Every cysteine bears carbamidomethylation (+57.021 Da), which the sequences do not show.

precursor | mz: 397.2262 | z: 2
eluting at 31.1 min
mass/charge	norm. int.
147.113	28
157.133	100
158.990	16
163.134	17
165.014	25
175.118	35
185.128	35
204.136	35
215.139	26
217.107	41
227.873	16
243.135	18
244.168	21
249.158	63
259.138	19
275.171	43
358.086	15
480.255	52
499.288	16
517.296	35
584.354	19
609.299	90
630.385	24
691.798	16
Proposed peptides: {"YLEIAGK": 0.99}
PTMs: none; Chemical formula: C37H60N8O11; Calculated monoisotopic mass: 792.4382 Da; Precursor error: -0.4 ppm; Neutral mass: 792.438 Da; Residues the ladder does not order: E3-I4
Fragment matches: 147.113 [y1 +K]; 204.136 [y2 +G]; 275.171 [y3 +A]; 517.296 [y5 +EI]; 630.385 [y6 +L]; 499.288 [y5-H2O]; 249.158 [a2]

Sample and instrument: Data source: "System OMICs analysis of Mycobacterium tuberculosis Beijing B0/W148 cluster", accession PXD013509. Species sampled: Mycobacterium tuberculosis. The sample: material: cells; medium: Middlebrook 7H9 with OADC; extract: whole-cell lysate, in-gel trypsin digest. Digestion of the proteins employed trypsin. The spectra were recorded on Q Exactive.